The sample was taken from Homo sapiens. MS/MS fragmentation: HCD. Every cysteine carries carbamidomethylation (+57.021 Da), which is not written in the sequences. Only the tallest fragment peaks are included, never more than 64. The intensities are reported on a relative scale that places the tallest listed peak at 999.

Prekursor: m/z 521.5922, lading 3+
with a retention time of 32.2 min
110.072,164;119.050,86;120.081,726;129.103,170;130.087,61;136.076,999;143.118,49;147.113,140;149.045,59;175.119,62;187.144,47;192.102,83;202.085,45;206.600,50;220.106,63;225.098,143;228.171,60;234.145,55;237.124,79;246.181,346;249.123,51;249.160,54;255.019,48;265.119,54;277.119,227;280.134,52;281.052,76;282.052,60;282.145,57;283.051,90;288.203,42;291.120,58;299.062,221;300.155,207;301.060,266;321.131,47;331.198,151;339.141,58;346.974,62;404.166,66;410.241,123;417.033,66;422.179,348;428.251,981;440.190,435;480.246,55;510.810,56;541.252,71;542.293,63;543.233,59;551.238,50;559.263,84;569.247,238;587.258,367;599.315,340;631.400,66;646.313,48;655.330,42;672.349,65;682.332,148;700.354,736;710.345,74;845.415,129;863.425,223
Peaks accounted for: 147.113: y1 +K | 234.145: y2 +S | 331.198: y3 +P | 428.251: y4 +P | 542.293: y5 +N | 599.315: y6 +G | 863.425: y8 +YT | 225.098: b2 +HS | 339.141: b3 +N | 440.190: b4 +T | 587.258: b5 +F | 129.103: y1-H2O | 130.087: y1-NH3 | 410.241: y4-H2O | 845.415: y8-H2O | 480.246: y9-NH3²⁺ | 321.131: b3-H2O | 422.179: b4-H2O | 569.247: b5-H2O | 682.332: b6-H2O | 559.263: b10-H2O²⁺ | 237.124: internal YT-CO | 249.123: internal TF | 265.119: internal YT | 282.145: internal PPS | 110.072: imm H | 120.081: imm F | 136.076: imm Y
Peptide call: HSNTFLYTGNPPSK, 0.99
Mods: none | Formula: C70H103N19O22 | Calculated monoisotopic mass: 1561.7525 Da | Bonds covered: 11 of 13 | Source protein: 5'-nucleotidase (NT5E, P21589) | Species: Homo sapiens | Measured neutral mass: 1561.755 Da